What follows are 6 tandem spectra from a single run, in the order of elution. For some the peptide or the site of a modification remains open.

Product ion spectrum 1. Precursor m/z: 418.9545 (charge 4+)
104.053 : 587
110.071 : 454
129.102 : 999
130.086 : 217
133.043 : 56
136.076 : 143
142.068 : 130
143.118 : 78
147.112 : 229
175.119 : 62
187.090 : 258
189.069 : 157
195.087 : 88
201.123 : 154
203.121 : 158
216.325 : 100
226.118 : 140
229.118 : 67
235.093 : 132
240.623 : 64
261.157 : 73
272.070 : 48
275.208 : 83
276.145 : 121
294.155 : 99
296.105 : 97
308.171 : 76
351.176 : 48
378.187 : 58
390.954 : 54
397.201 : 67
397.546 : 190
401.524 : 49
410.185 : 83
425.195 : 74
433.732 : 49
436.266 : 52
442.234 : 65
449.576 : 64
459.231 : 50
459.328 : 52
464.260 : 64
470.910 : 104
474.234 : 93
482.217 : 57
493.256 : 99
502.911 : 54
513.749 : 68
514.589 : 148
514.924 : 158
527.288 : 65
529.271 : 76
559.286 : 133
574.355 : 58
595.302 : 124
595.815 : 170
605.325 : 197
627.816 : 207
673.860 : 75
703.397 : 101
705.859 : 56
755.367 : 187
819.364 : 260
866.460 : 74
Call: MMGVHGVK[Methyl]PEM[Oxidation]QGNK (medium)
Identified fragments:
104.053 : 587 immonium M
110.071 : 454 immonium H
129.102 : 999 y1-H2O
130.086 : 217 y1-NH3
133.043 : 56 none
136.076 : 143 none
142.068 : 130 none
143.118 : 78 none
147.112 : 229 y1
175.119 : 62 none
187.090 : 258 none
189.069 : 157 none
195.087 : 88 none
201.123 : 154 none
203.121 : 158 none
216.325 : 100 none
226.118 : 140 none
229.118 : 67 none
235.093 : 132 a2
240.623 : 64 none
261.157 : 73 y2
272.070 : 48 none
275.208 : 83 none
276.145 : 121 none
294.155 : 99 GVH internal
296.105 : 97 none
308.171 : 76 none
351.176 : 48 GVHG internal
378.187 : 58 y7-CH4SO++
390.954 : 54 none
397.201 : 67 none
397.546 : 190 none
401.524 : 49 none
410.185 : 83 y7++
425.195 : 74 MGVH internal
433.732 : 49 none
436.266 : 52 HGVK[Methyl] internal
442.234 : 65 none
449.576 : 64 none
459.231 : 50 none
459.328 : 52 none
464.260 : 64 none
470.910 : 104 y13+++
474.234 : 93 none
482.217 : 57 none
493.256 : 99 none
502.911 : 54 none
513.749 : 68 none
514.589 : 148 y14+++
514.924 : 158 y14+++ M+1
527.288 : 65 y10-CH4SO++
529.271 : 76 y5-CH4SO
559.286 : 133 y10++
574.355 : 58 none
595.302 : 124 none
595.815 : 170 y11-CH4SO++
605.325 : 197 none
627.816 : 207 y11++
673.860 : 75 y13-CH4SO++
703.397 : 101 none
705.859 : 56 y13++
755.367 : 187 y7-CH4SO
819.364 : 260 y7
866.460 : 74 none

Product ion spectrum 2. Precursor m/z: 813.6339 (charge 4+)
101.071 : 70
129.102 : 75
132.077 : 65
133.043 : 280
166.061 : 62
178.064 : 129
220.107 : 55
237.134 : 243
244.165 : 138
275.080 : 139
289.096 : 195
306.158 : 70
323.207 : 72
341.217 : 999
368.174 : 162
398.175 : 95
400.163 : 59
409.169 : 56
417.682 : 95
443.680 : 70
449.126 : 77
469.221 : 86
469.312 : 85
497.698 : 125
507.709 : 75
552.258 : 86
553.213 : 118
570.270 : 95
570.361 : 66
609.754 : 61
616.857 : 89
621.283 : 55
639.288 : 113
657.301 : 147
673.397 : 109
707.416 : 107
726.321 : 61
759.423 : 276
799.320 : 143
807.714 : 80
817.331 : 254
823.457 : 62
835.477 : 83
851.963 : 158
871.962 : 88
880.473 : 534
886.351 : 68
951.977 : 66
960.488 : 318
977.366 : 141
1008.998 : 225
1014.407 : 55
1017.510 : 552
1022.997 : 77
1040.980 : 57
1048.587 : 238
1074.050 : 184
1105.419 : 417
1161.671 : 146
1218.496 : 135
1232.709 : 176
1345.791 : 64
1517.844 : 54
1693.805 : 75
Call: VHMTTSC[Carbamidomethyl]C[Carbamidomethyl]QINC[Carbamidomethyl]GGQGDIAIN[Deamidated]VQHVKPPK as its M+1 isotope (low) or VHMTTSC[Carbamidomethyl]C[Carbamidomethyl]QIN[Deamidated]C[Carbamidomethyl]GGQGDIAINVQHVKPPK as its M+1 isotope (very low) or VHMTTSC[Carbamidomethyl]C[Carbamidomethyl]QINC[Carbamidomethyl]GGQGDIAINVQ[Deamidated]HVKPPK as its M+1 isotope (very low) or VHMTTSC[Carbamidomethyl]C[Carbamidomethyl]QINC[Carbamidomethyl]GGQ[Deamidated]GDIAINVQHVKPPK as its M+1 isotope (very low)
Identified fragments (top candidate):
101.071 : 70 immonium Q
129.102 : 75 y1-H2O
132.077 : 65 none
133.043 : 280 immonium C(cam)
166.061 : 62 none
178.064 : 129 none
220.107 : 55 none
237.134 : 243 b2
244.165 : 138 y2
275.080 : 139 C[Carbamidomethyl]GG internal
289.096 : 195 none
306.158 : 70 none
323.207 : 72 y3-H2O
341.217 : 999 y3
368.174 : 162 b3
398.175 : 95 none
400.163 : 59 b7-H2O++
409.169 : 56 b7++
417.682 : 95 none
443.680 : 70 none
449.126 : 77 C[Carbamidomethyl]C[Carbamidomethyl]Q internal
469.221 : 86 b4
469.312 : 85 y4
497.698 : 125 none
507.709 : 75 none
552.258 : 86 b5-H2O
553.213 : 118 b9++
570.270 : 95 b5
570.361 : 66 none
609.754 : 61 b10++
616.857 : 89 none
621.283 : 55 none
639.288 : 113 b6-H2O
657.301 : 147 b6
673.397 : 109 none
707.416 : 107 none
726.321 : 61 none
759.423 : 276 none
799.320 : 143 b7-H2O
807.714 : 80 none
817.331 : 254 b7
823.457 : 62 none
835.477 : 83 none
851.963 : 158 none
871.962 : 88 none
880.473 : 534 none
886.351 : 68 none
951.977 : 66 none
960.488 : 318 none
977.366 : 141 b8
1008.998 : 225 none
1014.407 : 55 none
1017.510 : 552 none
1022.997 : 77 none
1040.980 : 57 none
1048.587 : 238 none
1074.050 : 184 none
1105.419 : 417 b9
1161.671 : 146 none
1218.496 : 135 b10
1232.709 : 176 none
1345.791 : 64 none
1517.844 : 54 none
1693.805 : 75 none

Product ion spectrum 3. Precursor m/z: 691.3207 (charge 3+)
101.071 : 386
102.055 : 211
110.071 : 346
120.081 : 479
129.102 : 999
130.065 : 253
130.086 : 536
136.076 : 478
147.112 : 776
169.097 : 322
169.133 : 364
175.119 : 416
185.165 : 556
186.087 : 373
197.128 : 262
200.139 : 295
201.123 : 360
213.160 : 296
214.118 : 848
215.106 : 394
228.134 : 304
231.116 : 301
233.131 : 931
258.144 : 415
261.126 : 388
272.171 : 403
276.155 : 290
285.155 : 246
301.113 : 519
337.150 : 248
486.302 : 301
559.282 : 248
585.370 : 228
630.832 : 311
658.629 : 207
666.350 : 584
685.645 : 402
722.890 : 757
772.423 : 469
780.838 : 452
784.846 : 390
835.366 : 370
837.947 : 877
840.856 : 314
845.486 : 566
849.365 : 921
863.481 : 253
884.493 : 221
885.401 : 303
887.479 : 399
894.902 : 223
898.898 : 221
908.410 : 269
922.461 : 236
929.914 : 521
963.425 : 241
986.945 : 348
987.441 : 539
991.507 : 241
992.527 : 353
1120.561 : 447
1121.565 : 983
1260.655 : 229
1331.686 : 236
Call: VNANIGNSATTSSIAEEVEK plus a calcium ion in place of two protons (+37.947 Da), site not determined (low)
Identified fragments:
101.071 : 386 none
102.055 : 211 immonium E
110.071 : 346 none
120.081 : 479 none
129.102 : 999 y1-H2O
130.065 : 253 none
130.086 : 536 y1-NH3
136.076 : 478 none
147.112 : 776 y1
169.097 : 322 none
169.133 : 364 none
175.119 : 416 none
185.165 : 556 none
186.087 : 373 none
197.128 : 262 none
200.139 : 295 none
201.123 : 360 none
213.160 : 296 none
214.118 : 848 b2
215.106 : 394 none
228.134 : 304 none
231.116 : 301 none
233.131 : 931 none
258.144 : 415 y2-H2O
261.126 : 388 none
272.171 : 403 none
276.155 : 290 y2
285.155 : 246 b3
301.113 : 519 none
337.150 : 248 none
486.302 : 301 none
559.282 : 248 none
585.370 : 228 none
630.832 : 311 none
658.629 : 207 none
666.350 : 584 none
685.645 : 402 prec-NH3+++
722.890 : 757 none
772.423 : 469 none
780.838 : 452 y15++
784.846 : 390 none
835.366 : 370 none
837.947 : 877 none
840.856 : 314 none
845.486 : 566 none
849.365 : 921 none
863.481 : 253 none
884.493 : 221 none
885.401 : 303 y17-H2O++
887.479 : 399 none
894.902 : 223 none
898.898 : 221 none
908.410 : 269 none
922.461 : 236 none
929.914 : 521 y18++
963.425 : 241 none
986.945 : 348 y19++
987.441 : 539 y19++ M+1
991.507 : 241 none
992.527 : 353 none
1120.561 : 447 none
1121.565 : 983 none
1260.655 : 229 none
1331.686 : 236 none

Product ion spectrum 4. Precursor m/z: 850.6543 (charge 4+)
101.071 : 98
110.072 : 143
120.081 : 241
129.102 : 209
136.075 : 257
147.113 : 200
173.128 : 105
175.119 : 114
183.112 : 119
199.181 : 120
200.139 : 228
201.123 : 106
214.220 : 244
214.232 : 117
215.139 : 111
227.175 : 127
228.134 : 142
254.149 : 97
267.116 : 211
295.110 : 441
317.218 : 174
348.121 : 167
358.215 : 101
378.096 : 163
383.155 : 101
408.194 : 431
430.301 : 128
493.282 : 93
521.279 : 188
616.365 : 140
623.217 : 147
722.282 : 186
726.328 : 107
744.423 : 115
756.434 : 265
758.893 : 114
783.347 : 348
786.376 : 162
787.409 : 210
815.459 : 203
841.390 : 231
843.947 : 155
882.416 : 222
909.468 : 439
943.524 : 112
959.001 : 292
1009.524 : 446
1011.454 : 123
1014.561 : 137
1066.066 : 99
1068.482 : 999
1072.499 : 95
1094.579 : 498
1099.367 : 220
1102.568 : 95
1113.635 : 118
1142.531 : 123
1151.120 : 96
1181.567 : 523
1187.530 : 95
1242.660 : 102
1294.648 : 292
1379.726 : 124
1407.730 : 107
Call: AEMM[Dioxidation]QVM[Oxidation]DDIGLTVMLGHHEVAQAQGEIGIK (low) or AEM[Dioxidation]MQVM[Oxidation]DDIGLTVMLGHHEVAQAQGEIGIK (low)
Localization is not certain.
Identified fragments (top candidate):
101.071 : 98 immonium Q
110.072 : 143 immonium H
120.081 : 241 none
129.102 : 209 y1-H2O
136.075 : 257 none
147.113 : 200 y1
173.128 : 105 none
175.119 : 114 none
183.112 : 119 none
199.181 : 120 none
200.139 : 228 none
201.123 : 106 none
214.220 : 244 none
214.232 : 117 none
215.139 : 111 none
227.175 : 127 none
228.134 : 142 none
254.149 : 97 none
267.116 : 211 none
295.110 : 441 none
317.218 : 174 y3
348.121 : 167 none
358.215 : 101 none
378.096 : 163 M[Oxidation]DD internal
383.155 : 101 none
408.194 : 431 none
430.301 : 128 y4
493.282 : 93 none
521.279 : 188 none
616.365 : 140 y6
623.217 : 147 b5
722.282 : 186 b6
726.328 : 107 none
744.423 : 115 y7
756.434 : 265 none
758.893 : 114 y14++
783.347 : 348 none
786.376 : 162 none
787.409 : 210 y15++
815.459 : 203 y8
841.390 : 231 none
843.947 : 155 y16++
882.416 : 222 none
909.468 : 439 y17++
943.524 : 112 y9
959.001 : 292 y18++
1009.524 : 446 y19++
1011.454 : 123 none
1014.561 : 137 y10
1066.066 : 99 y20++
1068.482 : 999 none
1072.499 : 95 none
1094.579 : 498 y21++
1099.367 : 220 b9
1102.568 : 95 none
1113.635 : 118 none
1142.531 : 123 none
1151.120 : 96 y22++
1181.567 : 523 none
1187.530 : 95 none
1242.660 : 102 y12
1294.648 : 292 none
1379.726 : 124 y13
1407.730 : 107 none

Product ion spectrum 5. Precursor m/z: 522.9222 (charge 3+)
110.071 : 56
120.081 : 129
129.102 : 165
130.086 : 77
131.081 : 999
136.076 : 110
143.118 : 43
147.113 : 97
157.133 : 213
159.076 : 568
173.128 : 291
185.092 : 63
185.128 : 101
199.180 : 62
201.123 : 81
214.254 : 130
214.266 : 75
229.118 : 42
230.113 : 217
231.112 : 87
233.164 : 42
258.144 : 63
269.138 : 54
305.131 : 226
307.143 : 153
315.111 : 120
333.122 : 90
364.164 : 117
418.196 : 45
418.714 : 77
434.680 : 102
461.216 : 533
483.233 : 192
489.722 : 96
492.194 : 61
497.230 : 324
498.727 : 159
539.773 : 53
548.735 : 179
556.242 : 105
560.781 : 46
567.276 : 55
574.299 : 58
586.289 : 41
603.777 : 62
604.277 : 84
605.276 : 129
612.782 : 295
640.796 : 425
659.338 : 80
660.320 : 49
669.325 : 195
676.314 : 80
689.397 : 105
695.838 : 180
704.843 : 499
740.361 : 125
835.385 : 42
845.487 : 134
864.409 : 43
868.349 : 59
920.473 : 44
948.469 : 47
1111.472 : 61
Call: SAAILDLAAEIPGC[Carbamidomethyl]K and a calcium ion in place of two protons (+37.947 Da), position not fixed by the fragments (fairly high)
Identified fragments:
110.071 : 56 none
120.081 : 129 none
129.102 : 165 y1-H2O
130.086 : 77 y1-NH3
131.081 : 999 a2
136.076 : 110 none
143.118 : 43 none
147.113 : 97 y1
157.133 : 213 AI-CO internal
159.076 : 568 b2
173.128 : 291 none
185.092 : 63 none
185.128 : 101 AI internal
199.180 : 62 none
201.123 : 81 none
214.254 : 130 none
214.266 : 75 none
229.118 : 42 none
230.113 : 217 b3
231.112 : 87 y4++
233.164 : 42 none
258.144 : 63 none
269.138 : 54 none
305.131 : 226 none
307.143 : 153 y2
315.111 : 120 PGC[Carbamidomethyl] internal
333.122 : 90 none
364.164 : 117 y3
418.196 : 45 none
418.714 : 77 none
434.680 : 102 none
461.216 : 533 y4
483.233 : 192 none
489.722 : 96 none
492.194 : 61 none
497.230 : 324 none
498.727 : 159 none
539.773 : 53 none
548.735 : 179 none
556.242 : 105 y10++
560.781 : 46 none
567.276 : 55 none
574.299 : 58 y5
586.289 : 41 none
603.777 : 62 y11-H2O++
604.277 : 84 y11-H2O++ M+1
605.276 : 129 none
612.782 : 295 y11++
640.796 : 425 none
659.338 : 80 none
660.320 : 49 y12-H2O++
669.325 : 195 y12++
676.314 : 80 none
689.397 : 105 none
695.838 : 180 y13-H2O++
704.843 : 499 y13++
740.361 : 125 y14++
835.385 : 42 none
845.487 : 134 none
864.409 : 43 b9
868.349 : 59 none
920.473 : 44 none
948.469 : 47 none
1111.472 : 61 y10

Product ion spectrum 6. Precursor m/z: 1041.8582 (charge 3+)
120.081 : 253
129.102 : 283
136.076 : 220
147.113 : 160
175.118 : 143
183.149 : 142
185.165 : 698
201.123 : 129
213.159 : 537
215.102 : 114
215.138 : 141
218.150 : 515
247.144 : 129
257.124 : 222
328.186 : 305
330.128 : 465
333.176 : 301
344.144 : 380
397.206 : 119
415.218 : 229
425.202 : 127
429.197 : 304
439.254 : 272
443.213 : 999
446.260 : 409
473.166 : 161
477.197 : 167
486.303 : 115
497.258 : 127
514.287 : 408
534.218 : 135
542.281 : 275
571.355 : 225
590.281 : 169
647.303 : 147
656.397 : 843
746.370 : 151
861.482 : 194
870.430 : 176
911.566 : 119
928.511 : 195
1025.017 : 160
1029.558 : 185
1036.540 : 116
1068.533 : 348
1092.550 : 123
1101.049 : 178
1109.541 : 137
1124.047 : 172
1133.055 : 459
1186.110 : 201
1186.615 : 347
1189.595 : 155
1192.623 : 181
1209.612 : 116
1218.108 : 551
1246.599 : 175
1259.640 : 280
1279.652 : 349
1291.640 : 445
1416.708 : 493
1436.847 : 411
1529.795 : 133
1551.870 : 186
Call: VLDDAFGIE[Methyl]SALM[Oxidation]TTIHSYTGSQPILDAK (medium)
Identified fragments:
120.081 : 253 immonium F
129.102 : 283 y1-H2O
136.076 : 220 immonium Y
147.113 : 160 y1
175.118 : 143 none
183.149 : 142 none
185.165 : 698 a2
201.123 : 129 y2-NH3
213.159 : 537 b2
215.102 : 114 none
215.138 : 141 TI internal
218.150 : 515 y2
247.144 : 129 none
257.124 : 222 none
328.186 : 305 b3
330.128 : 465 none
333.176 : 301 y3
344.144 : 380 LDD internal
397.206 : 119 none
415.218 : 229 a4
425.202 : 127 b4-H2O
429.197 : 304 none
439.254 : 272 PILD internal
443.213 : 999 b4
446.260 : 409 y4
473.166 : 161 none
477.197 : 167 none
486.303 : 115 none
497.258 : 127 none
514.287 : 408 none
534.218 : 135 none
542.281 : 275 none
571.355 : 225 none
590.281 : 169 none
647.303 : 147 none
656.397 : 843 y6
746.370 : 151 none
861.482 : 194 none
870.430 : 176 none
911.566 : 119 none
928.511 : 195 y9
1025.017 : 160 none
1029.558 : 185 y10
1036.540 : 116 none
1068.533 : 348 none
1092.550 : 123 none
1101.049 : 178 none
1109.541 : 137 none
1124.047 : 172 none
1133.055 : 459 none
1186.110 : 201 none
1186.615 : 347 none
1189.595 : 155 none
1192.623 : 181 y11
1209.612 : 116 none
1218.108 : 551 none
1246.599 : 175 none
1259.640 : 280 none
1279.652 : 349 y12
1291.640 : 445 none
1416.708 : 493 y13
1436.847 : 411 none
1529.795 : 133 y14
1551.870 : 186 none

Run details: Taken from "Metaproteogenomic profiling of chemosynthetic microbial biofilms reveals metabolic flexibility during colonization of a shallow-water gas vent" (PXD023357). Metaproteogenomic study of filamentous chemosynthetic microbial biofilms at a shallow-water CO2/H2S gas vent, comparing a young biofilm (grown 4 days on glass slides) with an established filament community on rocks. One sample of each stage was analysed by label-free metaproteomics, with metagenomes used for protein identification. Recorded for this sample: organism: microbial mat metagenome (Epsilon- and Gammaproteobacteria); material: filamentous microbial biofilm; setting: shallow-water marine gas vent, about 3 m depth; extract: total protein, Laemmli buffer and urea, in-gel trypsin digest; method: label-free nanoLC-MS/MS, C18, Q Exactive HF, data-dependent acquisition. Digestion enzyme: trypsin.